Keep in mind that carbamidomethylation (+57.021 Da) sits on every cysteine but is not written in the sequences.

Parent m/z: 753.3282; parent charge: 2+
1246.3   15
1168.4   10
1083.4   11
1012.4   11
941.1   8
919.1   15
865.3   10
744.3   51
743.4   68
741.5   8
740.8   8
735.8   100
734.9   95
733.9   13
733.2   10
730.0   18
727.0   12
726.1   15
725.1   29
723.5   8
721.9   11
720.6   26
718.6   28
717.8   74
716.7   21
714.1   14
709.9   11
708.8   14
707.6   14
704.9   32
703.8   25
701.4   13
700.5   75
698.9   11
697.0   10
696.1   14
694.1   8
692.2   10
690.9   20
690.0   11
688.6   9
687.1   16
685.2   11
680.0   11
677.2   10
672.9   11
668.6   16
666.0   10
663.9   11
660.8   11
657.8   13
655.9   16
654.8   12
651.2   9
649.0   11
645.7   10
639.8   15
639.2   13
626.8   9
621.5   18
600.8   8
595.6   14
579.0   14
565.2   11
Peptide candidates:
1. VCYAACTDGAVYR: strong
Modified residues: only the fixed ones; Molecular formula: C63H96N18O21S2; Theoretical neutral mass: 1504.6439 Da; Matched intensity: 3%; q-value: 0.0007; Residues the ladder does not order: V1-Y3, A5-V11, Y12-R13
Labelled peaks:
ion	m/z
y9	1012.4
y10 +A	1083.4
b11	1168.4
b5 or y5	565.2

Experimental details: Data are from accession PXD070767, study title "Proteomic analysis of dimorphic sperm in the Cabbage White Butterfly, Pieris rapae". Species of origin: Pieris rapae rapae. Sample details: health: wild-caught adult male. The enzyme used for digestion was trypsin. For these measurements the instrument was Orbitrap Fusion Lumos and fragmentation was done by CID. Low-resolution MS/MS; allow 0.5 m/z on fragment masses.